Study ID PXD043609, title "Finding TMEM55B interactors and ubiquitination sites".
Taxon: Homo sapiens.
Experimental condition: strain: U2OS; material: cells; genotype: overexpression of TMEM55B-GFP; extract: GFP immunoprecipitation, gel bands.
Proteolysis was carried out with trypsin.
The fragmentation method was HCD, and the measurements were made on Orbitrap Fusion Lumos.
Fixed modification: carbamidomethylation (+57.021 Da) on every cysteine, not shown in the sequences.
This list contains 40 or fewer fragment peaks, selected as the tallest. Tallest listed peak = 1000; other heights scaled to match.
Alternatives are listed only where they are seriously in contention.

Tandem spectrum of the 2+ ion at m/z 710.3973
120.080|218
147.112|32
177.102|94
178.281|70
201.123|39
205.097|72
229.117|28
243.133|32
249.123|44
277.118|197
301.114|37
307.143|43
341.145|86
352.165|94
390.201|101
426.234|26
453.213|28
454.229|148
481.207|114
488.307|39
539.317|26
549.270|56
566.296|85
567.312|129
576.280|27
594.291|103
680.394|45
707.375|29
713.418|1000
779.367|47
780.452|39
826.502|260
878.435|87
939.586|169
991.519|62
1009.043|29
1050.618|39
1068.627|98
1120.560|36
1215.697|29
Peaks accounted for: 120.080 imm F | 147.112 y1 | 177.102 a2 | 201.123 DL-CO internal | 205.097 b2 | 229.117 DL internal | 243.133 EL internal | 249.123 FE-CO internal | 277.118 FE internal | 341.145 PQD internal | 352.165 b3 | 390.201 FEL internal | 453.213 a4 | 454.229 IPQD internal | 481.207 b4 | 488.307 y4 | 566.296 a5 | 567.312 PQDLI internal | 576.280 b5-H2O | 594.291 b5 | 707.375 b6 | 713.418 y6 | 826.502 y7 | 939.586 y8 | 1050.618 y9-H2O | 1068.627 y9 | 1215.697 y10
Possible identities:
- GFFELIPQDLIK 99%
Modified residues: none
Molecular formula: C69H106N14O18
Calculated mass: 1418.7810 Da
Matched intensity: 85%
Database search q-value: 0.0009
Protein: E3 ubiquitin-protein ligase NEDD4 (NEDD4, P46934)
Position in protein: 1174-1185
Protein's organism: Homo sapiens
Measured neutral mass: 1418.780 Da
Termini: one end was not made by the enzyme
Residues whose order the peaks leave open: G1-F2, P7-Q8, D9-I11